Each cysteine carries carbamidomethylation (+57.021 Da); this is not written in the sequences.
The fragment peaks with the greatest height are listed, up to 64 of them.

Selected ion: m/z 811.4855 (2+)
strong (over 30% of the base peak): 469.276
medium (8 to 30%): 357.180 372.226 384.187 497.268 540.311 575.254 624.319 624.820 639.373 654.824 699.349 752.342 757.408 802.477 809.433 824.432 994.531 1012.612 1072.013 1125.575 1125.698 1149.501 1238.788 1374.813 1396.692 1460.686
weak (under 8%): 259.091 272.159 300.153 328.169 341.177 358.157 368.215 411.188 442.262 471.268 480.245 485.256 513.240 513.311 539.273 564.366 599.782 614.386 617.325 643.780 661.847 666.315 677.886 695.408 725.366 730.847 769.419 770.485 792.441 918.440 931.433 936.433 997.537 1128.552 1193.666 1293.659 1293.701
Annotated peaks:
614.386	y6+
770.485	y7+ +R
1012.612	y9+ +EI
1125.698	y10+ +I
1238.788	y11+ +L
384.187	b3+ +(ac)-VNQ
497.268	b4+ +L
1374.813	b12+
480.245	b4-NH3+
469.276	a4+
802.477	p-H2O++
Best candidate: (ac)-VNQLIEIRPGIVTK (prob. 0.40)
Neutral mass: 1620.956 Da

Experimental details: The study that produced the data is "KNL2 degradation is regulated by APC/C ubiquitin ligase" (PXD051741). Origin (species): Arabidopsis thaliana. Experimental condition: extract: IgG bead affinity purification, in-gel tryptic digest. Digested with trypsin. Instrument for these spectra: maXis.